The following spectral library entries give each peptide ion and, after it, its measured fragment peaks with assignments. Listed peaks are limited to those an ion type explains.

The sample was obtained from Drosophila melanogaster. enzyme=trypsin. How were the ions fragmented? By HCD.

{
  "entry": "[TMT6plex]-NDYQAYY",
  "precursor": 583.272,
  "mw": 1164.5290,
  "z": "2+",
  "x": [136.076, 182.082, 230.170, 344.214, 345.145, 459.241, 594.310, 622.305, 722.369, 733.339, 750.364, 793.405, 821.402],
  "h": [9999, 680, 595, 348, 242, 4145, 477, 2010, 989, 102, 2676, 415, 709],
  "ion": ["imm. Y", "y1", "whole tag", "b1", "y2", "b2", "a3", "b3", "a4", "b4-17", "b4", "a5", "b5"]
}
Reliability: near certain, 99%

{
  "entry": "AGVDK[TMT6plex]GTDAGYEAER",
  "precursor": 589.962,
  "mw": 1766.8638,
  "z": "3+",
  "x": [112.087, 136.076, 141.066, 158.093, 159.077, 173.092, 175.119, 193.097, 201.087, 217.082, 221.092, 230.170, 244.093, 256.093, 274.104, 287.135, 293.114, 304.162, 350.135, 358.173, 370.219, 375.199, 379.225, 420.743, 421.172, 429.749, 478.256, 487.262, 504.242, 667.306, 700.421, 724.327, 757.442, 795.364, 910.392, 1011.439, 1050.451, 1068.461],
  "h": [610, 3311, 1333, 1416, 1247, 454, 6054, 1131, 802, 808, 1025, 2822, 464, 1132, 507, 870, 573, 549, 664, 1117, 2913, 3130, 1832, 1307, 539, 1008, 461, 584, 2266, 2157, 1245, 8071, 783, 9999, 5331, 1800, 927, 4901],
  "ion": ["imm. R-17", "imm. Y", "internal GT-18", "y1-17", "internal GT", "internal EA-28", "y1", "internal GY-28", "internal EA", "internal TD", "internal GY", "whole tag", "internal DAG", "internal GTD-18", "internal GTD", "y2-17", "internal YE", "y2", "internal GYE", "y3-17", "b6-18^2", "y3", "b6^2", "b7-18^2", "internal AGYE", "b7^2", "b8-18^2", "b8^2", "y4", "y5", "b5", "y6", "b6", "y7", "y8", "y9", "y10-18", "y10"]
}
Reliability: near certain, 99%